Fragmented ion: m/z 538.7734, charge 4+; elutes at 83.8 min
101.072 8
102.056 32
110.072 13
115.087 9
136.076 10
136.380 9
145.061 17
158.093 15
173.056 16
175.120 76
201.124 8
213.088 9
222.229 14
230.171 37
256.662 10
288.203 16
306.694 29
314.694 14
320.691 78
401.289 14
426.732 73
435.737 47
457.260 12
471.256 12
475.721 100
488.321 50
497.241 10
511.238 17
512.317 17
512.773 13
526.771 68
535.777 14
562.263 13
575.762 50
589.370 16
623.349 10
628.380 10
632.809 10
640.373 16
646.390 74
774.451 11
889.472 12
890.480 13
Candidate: (tmt)-RGS(ph)QPDAELDGAGTSLLR, 0.99
Modified residues: a TMT 6/10/11-plex tag on the N-terminus and phosphorylation on S3
Matched intensity: 80%
Protein: Proline-rich transmembrane protein 3 (Prrt3, Q6PE13)
Position in protein: 843-860
Taxon: Mus musculus
Assigned peaks:
101.072 8 Q immonium
102.056 32 E immonium
110.072 13 none
115.087 9 none
136.076 10 none
136.380 9 none
145.061 17 internal DG-CO
158.093 15 y1-NH3
173.056 16 internal DG
175.120 76 y1
201.124 8 internal SL
213.088 9 internal PD
222.229 14 none
230.171 37 whole tag
256.662 10 b3-H3PO4++
288.203 16 y2
306.694 29 none
314.694 14 y6-H2O++
320.691 78 b4-H3PO4++
401.289 14 y3
426.732 73 b6-H3PO4++
435.737 47 none
457.260 12 none
471.256 12 none
475.721 100 b6++
488.321 50 y4
497.241 10 none
511.238 17 b7++
512.317 17 b3-H3PO4
512.773 13 none
526.771 68 b8-H3PO4++
535.777 14 none
562.263 13 none
575.762 50 b8++
589.370 16 y5
623.349 10 none
628.380 10 y6-H2O
632.809 10 none
640.373 16 b4-H3PO4
646.390 74 y6
774.451 11 y8
889.472 12 y9
890.480 13 y9 iso1

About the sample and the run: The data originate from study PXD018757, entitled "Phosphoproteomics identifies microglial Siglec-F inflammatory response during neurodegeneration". Organism: Mus musculus. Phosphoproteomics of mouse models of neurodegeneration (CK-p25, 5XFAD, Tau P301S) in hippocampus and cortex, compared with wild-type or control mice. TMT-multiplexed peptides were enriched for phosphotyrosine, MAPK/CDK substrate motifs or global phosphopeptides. Protein cleavage by trypsin. Fragmentation | HCD.